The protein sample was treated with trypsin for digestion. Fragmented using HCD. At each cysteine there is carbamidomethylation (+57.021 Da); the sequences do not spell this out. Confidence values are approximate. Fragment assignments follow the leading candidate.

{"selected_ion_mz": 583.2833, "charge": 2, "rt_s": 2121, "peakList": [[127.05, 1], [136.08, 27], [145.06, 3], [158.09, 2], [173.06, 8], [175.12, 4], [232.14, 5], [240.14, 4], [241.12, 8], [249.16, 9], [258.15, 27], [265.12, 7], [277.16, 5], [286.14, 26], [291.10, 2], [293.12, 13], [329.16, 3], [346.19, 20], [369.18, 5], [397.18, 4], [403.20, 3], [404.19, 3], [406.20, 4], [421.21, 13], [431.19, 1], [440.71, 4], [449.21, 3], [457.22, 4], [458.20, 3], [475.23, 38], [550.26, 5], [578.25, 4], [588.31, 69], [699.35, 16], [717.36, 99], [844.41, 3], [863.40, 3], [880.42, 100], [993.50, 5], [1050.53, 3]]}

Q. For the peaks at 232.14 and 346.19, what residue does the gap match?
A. It works out to 114.05, which fits asparagine (N) (residue mass 114.04).

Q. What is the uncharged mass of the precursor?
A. Neutral mass = 2 × (m/z − 1.00728) = 1164.552 Da.

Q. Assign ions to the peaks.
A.
  175.12 y1
  232.14 y2
  346.19 y3
  475.23 y4
  588.31 y5
  717.36 y6
  880.42 y7
  440.71 y7++
  993.50 y8
  1050.53 y9
  173.06 b2
  286.14 b3
  449.21 b4
  578.25 b5
  158.09 y1-NH3
  329.16 y3-NH3
  457.22 y4-H2O
  458.20 y4-NH3
  699.35 y6-H2O
  863.40 y7-NH3
  431.19 b4-H2O
  145.06 a2
  258.15 a3
  421.21 a4
  550.26 a5
  249.16 int(LY-CO)
  265.12 int(YE-CO)
  277.16 int(LY)
  293.12 int(YE)
  406.20 int(LYE)
  136.08 Y immonium

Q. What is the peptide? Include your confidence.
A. N(+0.98)GLYEIENGR
Match probability: 99%

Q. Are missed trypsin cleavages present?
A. It has none.

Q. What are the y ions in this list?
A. y1, y2, y3, y4, y5, y6, y7, y8 and y9.

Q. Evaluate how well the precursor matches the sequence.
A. Against the calculated m/z of 583.2778, the error is +9.4 ppm.

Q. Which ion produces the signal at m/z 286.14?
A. The peak at m/z 286.14 belongs to b3, i.e. the first 3 residues (NGL), charge 1+.